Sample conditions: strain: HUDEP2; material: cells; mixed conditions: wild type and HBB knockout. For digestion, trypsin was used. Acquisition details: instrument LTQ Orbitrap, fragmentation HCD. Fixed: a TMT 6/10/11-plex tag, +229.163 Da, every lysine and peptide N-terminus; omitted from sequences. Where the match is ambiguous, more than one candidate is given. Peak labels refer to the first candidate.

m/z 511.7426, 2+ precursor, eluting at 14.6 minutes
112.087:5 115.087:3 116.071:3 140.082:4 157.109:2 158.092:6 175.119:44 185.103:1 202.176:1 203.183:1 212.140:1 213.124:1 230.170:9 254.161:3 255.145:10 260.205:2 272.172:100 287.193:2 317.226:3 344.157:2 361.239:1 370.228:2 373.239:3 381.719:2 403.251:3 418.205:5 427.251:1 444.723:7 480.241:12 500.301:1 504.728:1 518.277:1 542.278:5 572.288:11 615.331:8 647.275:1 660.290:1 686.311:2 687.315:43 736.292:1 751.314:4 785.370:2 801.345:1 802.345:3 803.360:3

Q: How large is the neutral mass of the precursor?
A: 1021.471 Da, obtained as 2 × (m/z − 1.00728).

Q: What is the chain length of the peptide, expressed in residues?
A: A total of 7 residues.

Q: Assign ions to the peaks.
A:
175.12	y1
272.17	y2
736.29	y6
287.19	b1
751.31	b5
157.11	y1-H2O
158.09	y1-NH3
254.16	y2-H2O
255.15	y2-NH3
370.23	b2-CH4SO
572.29	b4-CH4SO
687.32	b5-CH4SO
112.09	R-NH3 immonium
230.17	whole tag

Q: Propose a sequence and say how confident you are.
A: GM(+15.99)SDDPR
P(correct): 85%

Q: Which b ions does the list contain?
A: b1 and b5.

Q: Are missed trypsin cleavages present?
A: Count: 0.

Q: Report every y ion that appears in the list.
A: y1, y2 and y6.

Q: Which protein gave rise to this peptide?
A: SWI/SNF-related matrix-associated actin-dependent regulator of chromatin subfamily A member 4 (SMARCA4, P51532), residues 83 to 89.